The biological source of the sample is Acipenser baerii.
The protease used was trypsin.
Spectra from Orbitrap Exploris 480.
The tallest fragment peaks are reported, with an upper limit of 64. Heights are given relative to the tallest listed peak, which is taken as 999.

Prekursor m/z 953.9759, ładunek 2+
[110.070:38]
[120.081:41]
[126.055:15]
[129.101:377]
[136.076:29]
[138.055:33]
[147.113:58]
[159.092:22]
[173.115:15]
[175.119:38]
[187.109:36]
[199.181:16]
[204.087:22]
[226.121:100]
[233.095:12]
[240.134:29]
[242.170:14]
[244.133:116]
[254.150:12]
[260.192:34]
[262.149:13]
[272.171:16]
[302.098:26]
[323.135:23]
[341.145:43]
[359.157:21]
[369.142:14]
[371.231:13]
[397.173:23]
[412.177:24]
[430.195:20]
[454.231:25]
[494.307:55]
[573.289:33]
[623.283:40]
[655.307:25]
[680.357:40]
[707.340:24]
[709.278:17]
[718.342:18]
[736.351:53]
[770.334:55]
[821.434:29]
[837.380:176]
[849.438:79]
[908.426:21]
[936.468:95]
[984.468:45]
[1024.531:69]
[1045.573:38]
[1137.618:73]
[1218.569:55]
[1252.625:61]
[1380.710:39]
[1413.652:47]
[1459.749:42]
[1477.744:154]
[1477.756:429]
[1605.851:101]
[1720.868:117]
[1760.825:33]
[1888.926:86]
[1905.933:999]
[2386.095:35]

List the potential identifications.
1. ADDKPQDLSEKADSFIK	very high, 99%

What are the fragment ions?
147.11  y1 +K
260.19  y2 +I
494.31  y4 +SF
680.36  y6 +AD
1024.53  y9 +SEK
1137.62  y10 +L
1252.63  y11 +D
1380.71  y12 +Q
1477.76  y13 +P
1605.85  y14 +K
1720.87  y15 +D
302.10  b3 +ADD
430.20  b4 +K
655.31  b6 +PQ
770.33  b7 +D
1413.65  b13
707.34  b13++
1760.83  b16 +SFI
129.10  y1-H2O
1459.75  y13-H2O
412.18  b4-H2O
341.15  int PQD
359.16  int DDK
454.23  int PQDL
120.08  imm F